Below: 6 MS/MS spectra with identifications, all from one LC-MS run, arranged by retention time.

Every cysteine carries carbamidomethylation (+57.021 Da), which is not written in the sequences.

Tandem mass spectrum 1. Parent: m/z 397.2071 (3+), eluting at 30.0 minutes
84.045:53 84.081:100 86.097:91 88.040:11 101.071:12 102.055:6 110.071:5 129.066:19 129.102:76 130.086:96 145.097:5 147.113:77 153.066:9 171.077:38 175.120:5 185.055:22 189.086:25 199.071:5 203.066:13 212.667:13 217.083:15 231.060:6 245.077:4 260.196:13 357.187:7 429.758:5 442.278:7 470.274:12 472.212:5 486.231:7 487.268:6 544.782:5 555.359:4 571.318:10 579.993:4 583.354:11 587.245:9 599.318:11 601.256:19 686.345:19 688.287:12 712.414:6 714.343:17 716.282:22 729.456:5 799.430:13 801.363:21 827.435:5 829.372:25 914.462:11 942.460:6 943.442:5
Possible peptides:
  TDDEARELLK | 99%
Elemental formula: C49H84N14O20; Theoretical neutral mass: 1188.5986 Da; Error: +0.7 ppm; Matched intensity: 63%; Protein match: Large ribosomal subunit protein uL5 (rplE, N0B7E8); Protein positions: 208-217
Interpreted peaks: {"Imm-E-H2O": 84.045, "Imm-K-NH3": 84.081, "Imm-L/I": 86.097, "Imm-D": 88.040, "Imm-E": 102.055, "y1-H2O": 129.102, "y1-NH3": 130.086, "y1": 147.113, "a2": 189.086, "b2-H2O": 199.071, "b2": 217.083, "y2": 260.196, "EAR internal": 357.187, "y7 2+": 429.758, "AREL internal": 470.274, "DEAR internal": 472.212, "EARE internal": 486.231, "y8 2+": 487.268, "y9 2+": 544.782, "b6": 688.287, "y6": 729.456}

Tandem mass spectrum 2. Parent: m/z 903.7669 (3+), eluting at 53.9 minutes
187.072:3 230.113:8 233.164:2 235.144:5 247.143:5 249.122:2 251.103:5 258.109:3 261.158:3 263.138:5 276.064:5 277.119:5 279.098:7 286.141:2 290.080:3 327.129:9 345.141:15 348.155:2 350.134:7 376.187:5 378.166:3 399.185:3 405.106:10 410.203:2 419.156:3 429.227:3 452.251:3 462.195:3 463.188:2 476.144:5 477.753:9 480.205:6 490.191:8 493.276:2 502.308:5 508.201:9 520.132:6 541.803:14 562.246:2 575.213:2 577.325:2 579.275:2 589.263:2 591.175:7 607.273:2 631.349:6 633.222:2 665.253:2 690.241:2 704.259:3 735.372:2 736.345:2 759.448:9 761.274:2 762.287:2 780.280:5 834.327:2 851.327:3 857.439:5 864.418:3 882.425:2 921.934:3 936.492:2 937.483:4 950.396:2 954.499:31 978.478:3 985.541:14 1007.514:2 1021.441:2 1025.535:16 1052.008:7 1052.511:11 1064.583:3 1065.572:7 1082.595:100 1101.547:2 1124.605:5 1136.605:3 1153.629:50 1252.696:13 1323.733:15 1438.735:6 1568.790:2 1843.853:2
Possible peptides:
  SAADYVFLDCEDAVAPPEKEQARK | 99%
Elemental formula: C117H181N31O41S; Theoretical neutral mass: 2708.2752 Da; Error: +1.4 ppm; Matched intensity: 73%
Interpreted peaks: {"AD internal": 187.072, "b3": 230.113, "FL-CO internal": 233.164, "YV-CO internal": 235.144, "VF internal": 247.143, "DY-CO internal": 251.103, "EQ internal": 258.109, "FL internal": 261.158, "YV internal": 263.138, "DC internal": 276.064, "DY internal": 279.098, "DAV internal": 286.141, "CE internal": 290.080, "b4-H2O": 327.129, "b4": 345.141, "ADY internal": 350.134, "FLD internal": 376.187, "DYV internal": 378.166, "DCE internal": 405.106, "YVF internal": 410.203, "PPEK internal": 452.251, "CEDA internal": 476.144, "a5": 480.205, "b5-H2O": 490.191, "y8 2+": 493.276, "y4": 502.308, "b5": 508.201, "DCED internal": 520.132, "y9 2+": 541.803, "y10 2+": 577.325, "a6": 579.275, "b6-H2O": 589.263, "b6": 607.273, "y5": 631.349, "y6": 759.448, "y15 2+": 864.418, "y16 2+": 921.934, "y17 2+": 978.478, "y8": 985.541, "y18 2+": 1052.008, "y18 2+ iso1": 1052.511, "y9-H2O": 1064.583, "y9-NH3": 1065.572, "y9": 1082.595, "y19 2+": 1101.547, "y10-NH3": 1136.605, "y10": 1153.629, "y11": 1252.696, "y12": 1323.733}

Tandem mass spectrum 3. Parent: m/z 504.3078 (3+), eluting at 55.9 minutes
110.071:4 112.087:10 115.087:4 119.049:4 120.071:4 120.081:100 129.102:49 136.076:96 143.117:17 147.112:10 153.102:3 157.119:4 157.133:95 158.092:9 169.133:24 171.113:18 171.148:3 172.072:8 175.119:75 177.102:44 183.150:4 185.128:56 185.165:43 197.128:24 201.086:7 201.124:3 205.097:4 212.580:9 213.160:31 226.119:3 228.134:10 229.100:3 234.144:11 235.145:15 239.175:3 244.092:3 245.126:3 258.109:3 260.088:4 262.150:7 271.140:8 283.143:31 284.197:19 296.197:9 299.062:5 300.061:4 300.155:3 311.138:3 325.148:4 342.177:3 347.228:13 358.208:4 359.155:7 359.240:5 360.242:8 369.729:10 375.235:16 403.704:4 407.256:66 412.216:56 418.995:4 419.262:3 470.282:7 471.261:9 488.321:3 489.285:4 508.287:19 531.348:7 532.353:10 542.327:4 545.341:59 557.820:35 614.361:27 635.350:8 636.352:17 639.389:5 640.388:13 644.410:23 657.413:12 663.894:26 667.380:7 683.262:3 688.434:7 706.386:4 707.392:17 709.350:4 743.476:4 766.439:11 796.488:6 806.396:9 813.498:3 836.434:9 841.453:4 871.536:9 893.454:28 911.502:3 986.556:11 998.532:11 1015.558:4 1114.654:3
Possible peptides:
  AIVLVSDGAAVIARR | 90%
Elemental formula: C66H119N21O19; Theoretical neutral mass: 1509.8991 Da; Error: +1.6 ppm; Matched intensity: 30%
Interpreted peaks: {"Imm-R-NH3": 112.087, "a2": 157.133, "y1-NH3": 158.092, "y1": 175.119, "b2": 185.128, "DGA internal": 244.092, "SDG internal": 260.088, "b3": 284.197, "VSDG internal": 359.155, "y8 2+": 407.256, "y10 2+": 508.287, "y11 2+": 557.820, "y12 2+": 614.361, "y13 2+": 663.894, "y8": 813.498, "y9-NH3": 911.502, "y10-NH3": 998.532, "y10": 1015.558}
Apparently also in the isolation window: LGEAFEALR (2+, m/z 503.27): b2 171.113, b3 300.155, y3 359.240, y5 635.350, y6 706.386

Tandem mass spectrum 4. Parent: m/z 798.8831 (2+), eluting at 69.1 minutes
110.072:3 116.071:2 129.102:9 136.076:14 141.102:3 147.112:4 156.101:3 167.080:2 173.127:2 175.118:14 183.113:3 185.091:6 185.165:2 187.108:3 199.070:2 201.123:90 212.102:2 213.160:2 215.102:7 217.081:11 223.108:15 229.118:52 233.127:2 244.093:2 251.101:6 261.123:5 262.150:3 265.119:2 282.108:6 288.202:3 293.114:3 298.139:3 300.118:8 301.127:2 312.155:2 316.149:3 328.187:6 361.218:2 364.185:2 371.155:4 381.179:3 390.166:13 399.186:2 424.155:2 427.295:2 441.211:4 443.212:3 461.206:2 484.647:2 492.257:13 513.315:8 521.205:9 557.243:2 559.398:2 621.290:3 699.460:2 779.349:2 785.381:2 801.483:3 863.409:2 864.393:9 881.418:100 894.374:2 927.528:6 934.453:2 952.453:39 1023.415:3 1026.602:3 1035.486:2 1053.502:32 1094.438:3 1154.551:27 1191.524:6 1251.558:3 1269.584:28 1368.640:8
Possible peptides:
  DIVDTTAPYEMVSR | 99%
Elemental formula: C68H109N17O25S; Theoretical neutral mass: 1595.7501 Da; Error: +1.0 ppm; Matched intensity: 78%
Interpreted peaks: {"Imm-Y": 136.076, "y1": 175.118, "IV-CO internal": 185.165, "VS internal": 187.108, "DT-H2O internal": 199.070, "a2": 201.123, "IV internal": 213.160, "VD internal": 215.102, "DT internal": 217.081, "b2": 229.118, "PY-CO internal": 233.127, "PY internal": 261.123, "y2": 262.150, "YE-CO internal": 265.119, "YE internal": 293.114, "VDT-H2O internal": 298.139, "VDT internal": 316.149, "b3": 328.187, "y3": 361.218, "PYE internal": 390.166, "YEM internal": 424.155, "y7 2+": 441.211, "b4": 443.212, "y4": 492.257, "PYEM internal": 521.205, "y7-H2O": 863.409, "y7-NH3": 864.393, "y7": 881.418, "y8-H2O": 934.453, "y8": 952.453, "y9-H2O": 1035.486, "y9": 1053.502, "y10": 1154.551, "y11-H2O": 1251.558, "y11": 1269.584, "y12": 1368.640}

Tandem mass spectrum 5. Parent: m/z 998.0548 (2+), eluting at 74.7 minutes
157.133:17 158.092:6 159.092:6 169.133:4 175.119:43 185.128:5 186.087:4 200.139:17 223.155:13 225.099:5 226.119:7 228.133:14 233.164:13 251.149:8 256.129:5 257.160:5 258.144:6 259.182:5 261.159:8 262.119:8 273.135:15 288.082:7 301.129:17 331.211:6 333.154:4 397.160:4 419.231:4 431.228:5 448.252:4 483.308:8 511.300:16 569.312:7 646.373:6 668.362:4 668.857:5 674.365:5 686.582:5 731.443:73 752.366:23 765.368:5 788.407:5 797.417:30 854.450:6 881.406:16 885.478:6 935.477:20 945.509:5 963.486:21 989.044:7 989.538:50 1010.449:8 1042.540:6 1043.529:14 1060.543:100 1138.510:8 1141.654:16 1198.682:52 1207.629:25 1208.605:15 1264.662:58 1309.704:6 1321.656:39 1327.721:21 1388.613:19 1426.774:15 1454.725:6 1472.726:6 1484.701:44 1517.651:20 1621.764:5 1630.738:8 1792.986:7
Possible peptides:
  NLANRVEGPVVDALVSSVR | 99%
Elemental formula: C85H147N27O28; Theoretical neutral mass: 1994.0909 Da; Error: +2.1 ppm; Matched intensity: 43%; Protein match: Oligoendopeptidase F (SAMN04488557_0610, A0A1I7MWQ5); Protein positions: 276-294
Interpreted peaks: {"LA-CO internal": 157.133, "y1-NH3": 158.092, "y1": 175.119, "LA internal": 185.128, "AN internal": 186.087, "a2": 200.139, "b2": 228.133, "y2-NH3": 257.160, "y4-NH3": 431.228, "y4": 448.252, "b5": 569.312, "b13 2+": 668.362, "y7": 731.443, "b7": 797.417, "b8": 854.450, "parent-H2O 2+": 989.044, "parent-NH3 2+": 989.538, "y11": 1141.654, "y12": 1198.682, "b12": 1264.662, "y13-H2O": 1309.704, "y13": 1327.721, "y14": 1426.774}
Apparently also in the isolation window: FLLHYNFPPYSVGEVGR (2+, m/z 998.01): b2 261.159, y3 331.211, b4 511.300, b5 674.365, b6 788.407, b7 935.477, y9 963.486, y10 1060.543, y12 1321.656, y14 1621.764

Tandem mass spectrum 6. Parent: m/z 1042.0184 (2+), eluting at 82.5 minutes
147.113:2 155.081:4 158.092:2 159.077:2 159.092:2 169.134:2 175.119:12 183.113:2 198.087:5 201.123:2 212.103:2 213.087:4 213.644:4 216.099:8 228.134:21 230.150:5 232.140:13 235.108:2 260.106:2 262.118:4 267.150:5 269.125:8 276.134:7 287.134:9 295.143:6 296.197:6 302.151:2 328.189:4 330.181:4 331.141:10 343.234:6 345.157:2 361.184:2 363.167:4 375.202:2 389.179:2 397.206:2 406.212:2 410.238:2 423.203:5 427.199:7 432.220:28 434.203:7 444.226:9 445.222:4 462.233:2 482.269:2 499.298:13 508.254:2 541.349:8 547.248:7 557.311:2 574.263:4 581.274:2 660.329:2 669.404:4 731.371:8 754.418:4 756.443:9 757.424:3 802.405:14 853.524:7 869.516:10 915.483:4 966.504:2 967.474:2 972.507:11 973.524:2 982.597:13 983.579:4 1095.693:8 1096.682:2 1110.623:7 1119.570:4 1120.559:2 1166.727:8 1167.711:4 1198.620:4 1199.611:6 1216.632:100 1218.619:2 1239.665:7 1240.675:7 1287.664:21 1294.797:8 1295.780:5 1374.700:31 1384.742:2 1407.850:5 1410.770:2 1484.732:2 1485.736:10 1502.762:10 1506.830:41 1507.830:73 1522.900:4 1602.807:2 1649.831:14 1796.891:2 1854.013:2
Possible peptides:
  ASQFFQSAPFGIAALDAEGR | 99%
Elemental formula: C94H139N25O29; Theoretical neutral mass: 2082.0171 Da; Error: +2.5 ppm; Matched intensity: 49%; Protein match: histidine kinase (SAMN04488557_1166, A0A1I7N352); Protein positions: 362-381
Interpreted peaks: {"y1-NH3": 158.092, "b2": 159.077, "y1": 175.119, "SQ-H2O internal": 198.087, "SQ internal": 216.099, "y2": 232.140, "FF-CO internal": 267.150, "b3-H2O": 269.125, "QF internal": 276.134, "b3": 287.134, "FF internal": 295.143, "PFG internal": 302.151, "SQF-H2O internal": 345.157, "y3": 361.184, "SQF internal": 363.167, "QFF internal": 423.203, "y4": 432.220, "b4": 434.203, "y5": 547.248, "PFGIAA internal": 557.311, "b5": 581.274, "y6": 660.329, "y7": 731.371, "y8": 802.405, "y9": 915.483, "y10": 972.507, "y11": 1119.570, "y12-H2O": 1198.620, "y12-NH3": 1199.611, "y12": 1216.632, "y13": 1287.664, "y14": 1374.700, "y15-H2O": 1484.732, "y15-NH3": 1485.736, "y15": 1502.762, "y16": 1649.831, "y17": 1796.891}

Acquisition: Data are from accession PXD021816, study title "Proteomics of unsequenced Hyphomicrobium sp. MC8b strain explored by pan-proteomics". Taxon: Hyphomicrobium sp. MC8b. Recorded for this sample: strain: MC8b; material: cells; medium: mineral minimal medium; time: exponential phase; genome: PRJEB40967. Digestion protease: trypsin. Measured on Q Exactive HF.